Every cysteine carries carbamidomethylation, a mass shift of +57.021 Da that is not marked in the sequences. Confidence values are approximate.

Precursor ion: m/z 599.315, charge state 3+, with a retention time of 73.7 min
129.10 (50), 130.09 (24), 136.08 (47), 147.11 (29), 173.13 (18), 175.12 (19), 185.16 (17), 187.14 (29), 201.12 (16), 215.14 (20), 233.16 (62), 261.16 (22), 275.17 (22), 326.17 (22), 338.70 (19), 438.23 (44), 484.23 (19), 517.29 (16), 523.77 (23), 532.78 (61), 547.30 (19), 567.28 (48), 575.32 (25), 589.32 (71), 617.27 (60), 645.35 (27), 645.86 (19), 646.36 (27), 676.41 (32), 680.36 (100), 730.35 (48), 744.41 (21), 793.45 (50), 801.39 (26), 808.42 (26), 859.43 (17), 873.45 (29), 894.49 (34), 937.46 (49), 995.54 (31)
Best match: KNQMDIATTLLEYGAK
ID confidence: 0.99
Mods: none
Matched intensity: 52%
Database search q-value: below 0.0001
Order taken from the database: K1-D5, G14-A15
Fragment annotation:
129.10 50 y1-H2O
130.09 24 y1-NH3
136.08 47 Y immonium
147.11 29 y1
173.13 18 ?
175.12 19 ?
185.16 17 ?
187.14 29 int(TL-CO)
201.12 16 y2-NH3
215.14 20 int(TL)
233.16 62 ?
261.16 22 ?
275.17 22 y3
326.17 22 ?
338.70 19 ?
438.23 44 y4
484.23 19 b4-H2O
517.29 16 ?
523.77 23 ?
532.78 61 ?
547.30 19 ?
567.28 48 y5
575.32 25 ?
589.32 71 ?
617.27 60 b5
645.35 27 ?
645.86 19 ?
646.36 27 ?
676.41 32 ?
680.36 100 y6
730.35 48 b6
744.41 21 ?
793.45 50 y7
801.39 26 b7
808.42 26 ?
859.43 17 ?
873.45 29 ?
894.49 34 y8
937.46 49 ?
995.54 31 y9

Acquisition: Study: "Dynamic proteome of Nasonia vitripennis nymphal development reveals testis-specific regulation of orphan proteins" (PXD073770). The sample derives from Nasonia vitripennis. Digestion was done with trypsin. Data acquired on Q Exactive HF.